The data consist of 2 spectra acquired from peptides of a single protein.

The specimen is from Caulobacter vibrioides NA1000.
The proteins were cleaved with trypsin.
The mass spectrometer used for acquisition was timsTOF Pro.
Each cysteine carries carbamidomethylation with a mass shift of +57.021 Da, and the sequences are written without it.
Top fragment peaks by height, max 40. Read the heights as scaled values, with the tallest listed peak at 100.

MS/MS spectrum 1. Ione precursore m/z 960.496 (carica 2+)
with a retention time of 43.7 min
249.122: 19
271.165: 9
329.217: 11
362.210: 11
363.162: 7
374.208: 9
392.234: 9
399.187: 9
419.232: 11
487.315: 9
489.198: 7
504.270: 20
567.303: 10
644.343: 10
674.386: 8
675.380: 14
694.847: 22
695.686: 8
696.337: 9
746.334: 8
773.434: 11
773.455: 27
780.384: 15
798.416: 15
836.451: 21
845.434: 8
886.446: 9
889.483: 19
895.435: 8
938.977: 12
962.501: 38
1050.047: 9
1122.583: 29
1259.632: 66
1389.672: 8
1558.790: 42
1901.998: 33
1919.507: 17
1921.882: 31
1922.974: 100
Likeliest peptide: TFLGLEHSFDVGLELSR (confidence 0.99)
Peak labels:
ion	m/z
y6	674.386
y7 +V	773.455
y10 +SFD	1122.583
y11 +H	1259.632
y12++ +E	694.847
y14 +GL	1558.790
y15++ +L	836.451
b2 +TF	249.122
b3 +L	362.210
b4 +G	419.232
b7 +LEH	798.416

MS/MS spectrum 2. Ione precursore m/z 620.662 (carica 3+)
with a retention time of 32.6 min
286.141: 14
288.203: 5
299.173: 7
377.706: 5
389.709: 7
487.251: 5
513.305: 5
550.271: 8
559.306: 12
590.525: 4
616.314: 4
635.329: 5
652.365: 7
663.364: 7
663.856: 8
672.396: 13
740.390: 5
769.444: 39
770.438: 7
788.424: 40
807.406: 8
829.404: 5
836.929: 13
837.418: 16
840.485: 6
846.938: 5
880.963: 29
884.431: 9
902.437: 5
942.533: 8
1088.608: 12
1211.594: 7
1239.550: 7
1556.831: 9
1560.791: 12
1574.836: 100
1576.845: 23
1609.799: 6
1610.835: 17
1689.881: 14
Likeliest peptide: VADPSSSKFTAPLVDTPK (confidence 0.99)
Peak labels:
ion	m/z
y5	559.306
y6 +L	672.396
y7 +P	769.444
y8 +A	840.485
y10 +FT	1088.608
y12++ +SK	652.365
y15 +PSS	1574.836
y16 +D	1689.881
y17++ +A	880.963
b3 +VAD	286.141
y15-H2O	1556.831
y16-NH3++	836.929
b9-NH3	902.437
int. PSSSK	487.251

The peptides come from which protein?
TonB-dependent receptor (CCNA_00028, A0A0H3C5S7).

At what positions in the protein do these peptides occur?
VADPSSSKFTAPLVDTPK (65-82), TFLGLEHSFDVGLELSR (384-400).

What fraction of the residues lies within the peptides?
Residue count: 35 covered of 773 total (5%).